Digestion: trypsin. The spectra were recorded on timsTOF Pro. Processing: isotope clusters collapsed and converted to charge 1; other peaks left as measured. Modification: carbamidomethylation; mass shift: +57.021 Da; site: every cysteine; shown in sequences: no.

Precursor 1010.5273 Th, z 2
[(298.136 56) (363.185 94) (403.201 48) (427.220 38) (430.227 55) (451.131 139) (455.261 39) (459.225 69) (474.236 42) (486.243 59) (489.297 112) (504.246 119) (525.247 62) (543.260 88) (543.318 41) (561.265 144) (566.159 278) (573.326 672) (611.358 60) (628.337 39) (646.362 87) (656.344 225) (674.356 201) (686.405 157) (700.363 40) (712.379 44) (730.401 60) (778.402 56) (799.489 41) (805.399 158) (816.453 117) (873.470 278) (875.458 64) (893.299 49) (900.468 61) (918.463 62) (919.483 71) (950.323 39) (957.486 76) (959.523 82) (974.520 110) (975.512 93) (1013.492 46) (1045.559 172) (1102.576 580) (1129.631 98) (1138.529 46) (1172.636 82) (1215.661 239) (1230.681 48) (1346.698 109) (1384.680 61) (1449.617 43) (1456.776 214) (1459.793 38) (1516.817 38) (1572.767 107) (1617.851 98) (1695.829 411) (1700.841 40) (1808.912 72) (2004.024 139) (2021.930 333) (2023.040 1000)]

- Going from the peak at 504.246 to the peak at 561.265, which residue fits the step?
  Spacing 57.019 -> glycine (G), residue mass 57.021.

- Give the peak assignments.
  489.297	y4
816.453	y7 +PTE
873.470	y8 +G
974.520	y9 +T
1045.559	y10 +A
1102.576	y11 +G
1215.661	y12 +L
1346.698	y13 +M
1459.793	y14 +L
730.401	y14(2+)
1516.817	y15 +G
1617.851	y16 +T
403.201	b4
504.246	b5 +T
561.265	b6 +G
674.356	b7 +L
805.399	b8 +M
918.463	b9 +L
975.512	b10 +G
486.243	b5-H2O
543.260	b6-H2O
656.344	b7-H2O
900.468	b9-H2O
957.486	b10-H2O
1384.680	b15-H2O
646.362	a7

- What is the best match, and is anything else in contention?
  * SLAMTGLMLGATGPTETQIK 99%

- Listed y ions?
  y4, y7, y8, y9, y10, y11, y12, y13, y14, y15 and y16.

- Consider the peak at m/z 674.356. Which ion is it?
  The peak at m/z 674.356 belongs to b7, i.e. the first 7 residues (SLAMTGL), charge 1+.

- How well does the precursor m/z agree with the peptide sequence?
  By calculation the m/z is 1010.5263, which means an error of +1.0 ppm.